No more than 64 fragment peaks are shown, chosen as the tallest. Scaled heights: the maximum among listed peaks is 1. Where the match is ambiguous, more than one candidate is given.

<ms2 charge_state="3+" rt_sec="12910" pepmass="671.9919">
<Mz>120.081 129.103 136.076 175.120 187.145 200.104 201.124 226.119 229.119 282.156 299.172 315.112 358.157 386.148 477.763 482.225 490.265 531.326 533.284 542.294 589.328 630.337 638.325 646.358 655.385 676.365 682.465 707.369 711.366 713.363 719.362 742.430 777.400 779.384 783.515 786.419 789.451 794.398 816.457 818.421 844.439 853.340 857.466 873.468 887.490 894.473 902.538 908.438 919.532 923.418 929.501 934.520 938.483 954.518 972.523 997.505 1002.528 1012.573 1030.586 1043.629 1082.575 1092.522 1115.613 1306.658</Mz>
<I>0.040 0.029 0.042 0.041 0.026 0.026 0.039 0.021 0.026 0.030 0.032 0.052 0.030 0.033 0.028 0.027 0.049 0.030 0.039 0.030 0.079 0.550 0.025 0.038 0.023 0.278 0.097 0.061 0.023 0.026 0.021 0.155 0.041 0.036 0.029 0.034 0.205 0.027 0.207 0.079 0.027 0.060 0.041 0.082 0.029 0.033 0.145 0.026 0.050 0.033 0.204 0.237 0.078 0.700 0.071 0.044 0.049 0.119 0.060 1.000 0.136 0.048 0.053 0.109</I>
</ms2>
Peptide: IC(cam)C(cam)YAQGMQLLSVVSER (very high, 99%)
Mods: carbamidomethylation on C2 and carbamidomethylation on C3
Elemental formula: C84H140N24O27S3
Calculated mass: 2012.9482 Da
Precursor mass error: +2.8 ppm
Explained intensity: 18%
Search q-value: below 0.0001
Source protein: 6-phosphogluconate dehydrogenase, decarboxylating (BN1205_069740, B9Q3G7)
Residues: 353-369
Observed mass: 2012.954 Da
Order taken from the database: I1-G7, V14-E16
Labelled peaks: 136.08 Y immonium, 175.12 y1+, 490.27 y4+, 589.33 y5+, 676.37 y6+, 789.45 y7+, 853.34 b7+, 902.54 y8+, 1012.57 y9-H2O+, 1030.59 y9+
Probably co-isolated: QAVPYTPLALLR (2+, m/z 671.40): 200.10 b2+, 299.17 b3+, 682.47 y6+, 783.52 y7+, 1043.63 y9+

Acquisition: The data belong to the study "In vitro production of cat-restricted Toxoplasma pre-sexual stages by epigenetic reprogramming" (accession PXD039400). Species listed for the study: Homo sapiens and Toxoplasma gondii RH. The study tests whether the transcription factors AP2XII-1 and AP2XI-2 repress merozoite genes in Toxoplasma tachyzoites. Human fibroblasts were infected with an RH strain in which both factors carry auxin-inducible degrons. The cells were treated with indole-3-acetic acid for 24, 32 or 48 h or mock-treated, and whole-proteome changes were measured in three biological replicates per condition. Recorded for this sample: strain: RH AP2XII-1 mAID / AP2XI-2 mAID; material: infected human foreskin fibroblast cells; genotype: AP2XII-1 and AP2XI-2 conditional double knockdown (auxin-inducible degron); treatment: indole-3-acetic acid (AP2 depletion); time: 48 h; medium: DMEM with 10% fetal bovine serum. Proteins were cut into peptides with trypsin. MS used: Q Exactive HF.